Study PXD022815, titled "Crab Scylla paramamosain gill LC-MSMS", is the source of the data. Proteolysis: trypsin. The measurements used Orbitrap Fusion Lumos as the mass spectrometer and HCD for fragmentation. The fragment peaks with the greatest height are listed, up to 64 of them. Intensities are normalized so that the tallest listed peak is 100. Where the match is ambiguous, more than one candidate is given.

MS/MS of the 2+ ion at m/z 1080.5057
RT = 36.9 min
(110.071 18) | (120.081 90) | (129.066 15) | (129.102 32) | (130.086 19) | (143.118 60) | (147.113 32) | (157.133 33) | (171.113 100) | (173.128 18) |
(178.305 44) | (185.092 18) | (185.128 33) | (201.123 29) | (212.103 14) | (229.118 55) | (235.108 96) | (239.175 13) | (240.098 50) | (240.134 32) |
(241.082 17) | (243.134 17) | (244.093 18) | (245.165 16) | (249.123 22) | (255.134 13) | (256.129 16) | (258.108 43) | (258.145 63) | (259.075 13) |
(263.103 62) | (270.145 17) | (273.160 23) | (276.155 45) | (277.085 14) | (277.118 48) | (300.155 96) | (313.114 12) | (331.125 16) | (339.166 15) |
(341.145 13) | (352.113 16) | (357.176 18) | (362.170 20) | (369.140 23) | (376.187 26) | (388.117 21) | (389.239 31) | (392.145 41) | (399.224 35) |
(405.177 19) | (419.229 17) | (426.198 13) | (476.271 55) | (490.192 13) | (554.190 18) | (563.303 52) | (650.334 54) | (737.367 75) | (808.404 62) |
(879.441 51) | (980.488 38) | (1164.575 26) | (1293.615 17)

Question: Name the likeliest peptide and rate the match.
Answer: VALDFEQEM(ox)TTAASSSSLEK
ID confidence: near certain

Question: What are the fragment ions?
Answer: y1 at 147.113 | y2 at 276.155 | y3 at 389.239 | y4 at 476.271 | y5 at 563.303 | y6 at 650.334 | y7 at 737.367 | y8 at 808.404 | y9 at 879.441 | y10 at 980.488 | b2 at 171.113 | b4 at 399.224 | y1-H2O at 129.102 | y1-NH3 at 130.086 | y2-H2O at 258.145 | y12-CH4SO at 1164.575 | y13-CH4SO at 1293.615 | a2 at 143.118 | AL-CO internal at 157.133 | SL-CO internal at 173.128 | AL internal at 185.128 | SL internal at 201.123 | LD internal at 229.118 | DF-CO internal at 235.108 | EQ-H2O internal at 240.098 | LE internal at 243.134 | FE-CO internal at 249.123 | EQ internal at 258.108 | EM(ox)-H2O internal at 259.075 | DF internal at 263.103 | EM(ox) internal at 277.085 | FE internal at 277.118 | ALD internal at 300.155 | LDF internal at 376.187 | DFE internal at 392.145 | FEQ internal at 405.177 | imm(F) at 120.081

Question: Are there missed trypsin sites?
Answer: The peptide contains none.

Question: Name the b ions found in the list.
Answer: b2 and b4.

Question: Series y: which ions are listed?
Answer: y1, y2, y3, y4, y5, y6, y7, y8, y9 and y10.